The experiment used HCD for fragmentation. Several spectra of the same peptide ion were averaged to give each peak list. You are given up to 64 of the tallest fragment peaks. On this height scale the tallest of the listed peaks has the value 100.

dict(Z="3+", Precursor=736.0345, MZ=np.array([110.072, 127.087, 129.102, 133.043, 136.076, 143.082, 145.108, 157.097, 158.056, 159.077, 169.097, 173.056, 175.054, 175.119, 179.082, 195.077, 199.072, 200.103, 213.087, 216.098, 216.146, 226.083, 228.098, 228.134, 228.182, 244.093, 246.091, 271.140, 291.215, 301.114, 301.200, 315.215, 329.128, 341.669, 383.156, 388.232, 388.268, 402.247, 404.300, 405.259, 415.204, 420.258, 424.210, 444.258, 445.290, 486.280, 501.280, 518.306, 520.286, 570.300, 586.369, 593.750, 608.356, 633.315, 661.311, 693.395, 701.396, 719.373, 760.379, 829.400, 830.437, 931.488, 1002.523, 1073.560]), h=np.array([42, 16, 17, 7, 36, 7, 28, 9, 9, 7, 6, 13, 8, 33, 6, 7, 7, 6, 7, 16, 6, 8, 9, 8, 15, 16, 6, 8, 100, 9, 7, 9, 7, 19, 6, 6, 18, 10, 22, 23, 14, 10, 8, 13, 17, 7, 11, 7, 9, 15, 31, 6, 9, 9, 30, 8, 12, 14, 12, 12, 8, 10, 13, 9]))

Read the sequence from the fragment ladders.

For the precursor at m/z 736.0345 in charge state 3+, the neutral mass is 2205.082 Da.

y series, C-terminal residue first, counted from water plus a proton (19.018):
y1 175.119: +156.101 = R
y 586.369: +411.250 = a gap, not read here
y 701.396: +115.027 = D
y 830.437: +129.041 = E
y 931.488: +101.051 = T
y 1002.523: +71.035 = A
y 1073.560: +71.037 = A
How far from the last y ion to MH+? 1132.53 = a gap, not read here

From the N-terminus, the b series, with one proton (1.007) as its origin:
b1 216.146: +215.139 = A with the terminal +144.10
b2 315.215: +99.069 = V
b3 444.258: +129.043 = E
b4 501.280: +57.022 = G
b 661.311: +160.031 = a gap (could be C + G, in either order)
b 760.379: +99.068 = V

Across the two ladders, b 760.379 to the complement of y 1073.560: 373.16 = a gap, not read here

Reading, N- to C-terminus: [iTRAQ4plex]-AVEG[160.031 Da]V[373.16 Da]AATED[411.250 Da]R (unresolved stretches are given as masses).

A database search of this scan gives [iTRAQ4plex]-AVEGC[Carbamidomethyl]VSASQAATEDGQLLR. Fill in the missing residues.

The gap of 160.031 is C[Carbamidomethyl], calculated 160.031.
The gap of 373.16 is SASQ, calculated 373.160.
The gap of 411.250 is GQLL, calculated 411.248.
The whole peptide comes to 2205.082 Da, against 2205.082 measured.

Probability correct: 99%
Ion assignments: y1 175.119; y5 586.369; b5 661.311; intact tag 145.108; b3 444.258; y9 1002.523; y6 701.396; b6 760.379; b7-H2O 829.400; b4 501.280; y8 931.488; a5 633.315; DGQ internal 301.114; b2 315.215; y10 1073.560; y7 830.437; QAA internal 271.140; C(cam) immonium 133.043; b1 216.146